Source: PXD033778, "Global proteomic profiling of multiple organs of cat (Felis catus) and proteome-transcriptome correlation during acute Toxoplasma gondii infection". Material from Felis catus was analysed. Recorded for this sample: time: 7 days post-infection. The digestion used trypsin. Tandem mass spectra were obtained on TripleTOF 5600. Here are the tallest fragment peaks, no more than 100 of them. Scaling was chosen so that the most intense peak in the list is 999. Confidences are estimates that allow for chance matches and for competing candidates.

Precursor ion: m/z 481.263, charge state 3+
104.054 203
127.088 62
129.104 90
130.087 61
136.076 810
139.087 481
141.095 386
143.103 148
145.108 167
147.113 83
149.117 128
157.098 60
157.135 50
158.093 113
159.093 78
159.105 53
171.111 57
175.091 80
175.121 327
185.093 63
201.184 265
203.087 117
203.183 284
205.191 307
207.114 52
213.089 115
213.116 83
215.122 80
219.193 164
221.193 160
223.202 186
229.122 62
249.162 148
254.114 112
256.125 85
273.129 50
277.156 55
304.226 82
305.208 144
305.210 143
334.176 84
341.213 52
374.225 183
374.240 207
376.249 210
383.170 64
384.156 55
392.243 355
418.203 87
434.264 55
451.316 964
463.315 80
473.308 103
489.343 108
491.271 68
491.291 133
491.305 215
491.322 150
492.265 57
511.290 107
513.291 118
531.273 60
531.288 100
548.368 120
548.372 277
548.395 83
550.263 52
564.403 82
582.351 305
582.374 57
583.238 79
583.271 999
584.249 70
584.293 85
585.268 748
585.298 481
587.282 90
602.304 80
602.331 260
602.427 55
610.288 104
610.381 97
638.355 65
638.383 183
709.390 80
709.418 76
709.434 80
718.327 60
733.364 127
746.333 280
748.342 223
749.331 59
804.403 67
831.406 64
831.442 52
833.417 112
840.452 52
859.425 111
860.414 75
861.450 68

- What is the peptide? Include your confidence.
  [+304.2054]-SVFAMALQDR (confident)

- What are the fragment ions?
  * 104.054 = immonium M
* 158.093 = y1-NH3
* 175.121 = y1
* 305.210 = tag ion
* 392.243 = b1
* 418.203 = y3
* 463.315 = a2
* 473.308 = b2-H2O
* 491.305 = b2
* 531.288 = y4
* 585.298 = y5-NH3
* 602.331 = y5
* 610.381 = a3
* 638.383 = b3
* 709.418 = b4
* 733.364 = y6
* 804.403 = y7
* 840.452 = b5

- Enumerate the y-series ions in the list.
  y1, y3, y4, y5, y6 and y7.

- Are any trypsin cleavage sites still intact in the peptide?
  The peptide contains none.

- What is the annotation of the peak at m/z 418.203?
  The peak at m/z 418.203 is assigned to y3, which represents the last 3 residues (QDR), charge 1+.

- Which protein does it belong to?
  Myosin VIIB (MYO7B, A0ABI7YG53), residues 1504 to 1513.